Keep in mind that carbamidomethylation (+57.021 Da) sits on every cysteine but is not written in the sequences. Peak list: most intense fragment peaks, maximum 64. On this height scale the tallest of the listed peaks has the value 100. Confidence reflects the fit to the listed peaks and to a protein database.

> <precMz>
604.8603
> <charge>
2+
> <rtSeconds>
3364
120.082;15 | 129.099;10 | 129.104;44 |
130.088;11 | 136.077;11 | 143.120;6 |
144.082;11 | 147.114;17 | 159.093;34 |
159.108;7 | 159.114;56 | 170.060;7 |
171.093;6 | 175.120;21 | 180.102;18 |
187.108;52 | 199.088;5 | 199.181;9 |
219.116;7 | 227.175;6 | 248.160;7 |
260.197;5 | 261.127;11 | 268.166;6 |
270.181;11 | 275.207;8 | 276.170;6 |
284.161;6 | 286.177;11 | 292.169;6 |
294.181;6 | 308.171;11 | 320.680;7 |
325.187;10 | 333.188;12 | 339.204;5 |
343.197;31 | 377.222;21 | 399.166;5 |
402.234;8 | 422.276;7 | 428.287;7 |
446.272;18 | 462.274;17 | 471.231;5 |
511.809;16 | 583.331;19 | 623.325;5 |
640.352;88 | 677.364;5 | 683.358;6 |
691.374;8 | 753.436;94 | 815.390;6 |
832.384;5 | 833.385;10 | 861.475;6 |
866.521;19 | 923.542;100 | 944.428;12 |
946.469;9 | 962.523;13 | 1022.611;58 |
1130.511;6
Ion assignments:
mz,ion
175.120,y(1) +R
333.188,y(3) +AS
446.272,y(4) +L
583.331,y(5) +H
640.352,y(6) +G
320.680,y(6)++
753.436,y(7) +L
377.222,y(7)++
866.521,y(8) +I
923.542,y(9) +G
462.274,y(9)++
1022.611,y(10) +V
511.809,y(10)++
187.108,b(2) +SV
286.177,b(3) +V
343.197,b(4) +G
623.325,y(6)-NH3
268.166,b(3)-H2O
325.187,b(4)-H2O
159.114,a(2)
199.181,IL-CO internal
227.175,IL internal
270.181,VGI internal
308.171,LGH internal
Top candidate: SVVGILGHLASR (confident)
Modified residues: none
Molecular formula: C53H93N17O15
Cleavages seen: 9 of 11
From protein: Integrator complex subunit 5 (INTS5, Q6P9B9)
Protein positions: 293-304
Species: Homo sapiens
Neutral mass: 1207.706 Da
Order not shown by the fragments: S1-V2, A10-S11

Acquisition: The sample analysed here came from Homo sapiens. Conditions of this sample: clinical group: histologically normal; time: fetal; material: gut; extract: basic reversed-phase peptide fractionation; method: basic reversed-phase fractionation, LTQ Orbitrap Elite; fraction: 03. Acquired with HCD fragmentation.